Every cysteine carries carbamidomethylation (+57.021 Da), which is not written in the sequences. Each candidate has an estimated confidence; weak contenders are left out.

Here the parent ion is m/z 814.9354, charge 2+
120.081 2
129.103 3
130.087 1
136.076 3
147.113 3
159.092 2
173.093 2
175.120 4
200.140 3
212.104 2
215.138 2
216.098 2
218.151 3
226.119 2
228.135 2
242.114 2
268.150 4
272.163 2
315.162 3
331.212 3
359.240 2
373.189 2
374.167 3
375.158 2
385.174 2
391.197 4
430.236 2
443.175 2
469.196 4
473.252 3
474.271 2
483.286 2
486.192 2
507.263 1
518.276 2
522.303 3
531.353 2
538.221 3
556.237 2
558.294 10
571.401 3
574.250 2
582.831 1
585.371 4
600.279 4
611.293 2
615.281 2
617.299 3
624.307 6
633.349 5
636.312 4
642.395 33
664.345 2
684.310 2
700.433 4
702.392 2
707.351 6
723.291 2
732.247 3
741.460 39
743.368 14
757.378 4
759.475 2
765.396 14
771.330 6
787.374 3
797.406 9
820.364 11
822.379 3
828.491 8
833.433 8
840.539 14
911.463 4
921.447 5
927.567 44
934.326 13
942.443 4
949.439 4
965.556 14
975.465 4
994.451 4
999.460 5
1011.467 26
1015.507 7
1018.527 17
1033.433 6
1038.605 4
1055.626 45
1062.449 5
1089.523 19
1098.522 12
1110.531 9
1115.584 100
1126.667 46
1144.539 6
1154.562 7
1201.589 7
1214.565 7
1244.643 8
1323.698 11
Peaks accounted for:
ion	m/z
y1 +R	175.12
y5	585.37
y6 +G	642.40
y7 +V	741.46
y8 +V	840.54
y9 +S	927.57
y10 +Q	1055.63
y11 +A	1126.67
b4	375.16
b6 +QA	574.25
y10-17	1038.61
b3-18	242.11
b5-17	486.19
b6-18	556.24
b8-18	771.33
Possible identities:
- STADQAQSVVGPSILR: 99%
Modified residues: none
Theoretical neutral mass: 1627.8529 Da
Backbone bonds with an ion: 9 of 15
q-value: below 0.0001
Observed mass: 1627.856 Da
Residues whose order the peaks leave open: S1-D4, P12-L15
Likely also present: TALTEPPTLAYSPNR [z=2] - b2 173.09, y4 473.25, y5 636.31, y6 707.35, y10 1115.58

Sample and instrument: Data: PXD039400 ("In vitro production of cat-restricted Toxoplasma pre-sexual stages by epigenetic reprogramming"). The study covers Homo sapiens and Toxoplasma gondii RH. Recorded for this sample: strain: RH AP2XII-1 mAID / AP2XI-2 mAID; material: infected human foreskin fibroblast cells; genotype: AP2XII-1 and AP2XI-2 conditional double knockdown (auxin-inducible degron); treatment: indole-3-acetic acid (AP2 depletion); time: 48 h; medium: DMEM with 10% fetal bovine serum. Digested with trypsin. Run on Q Exactive HF.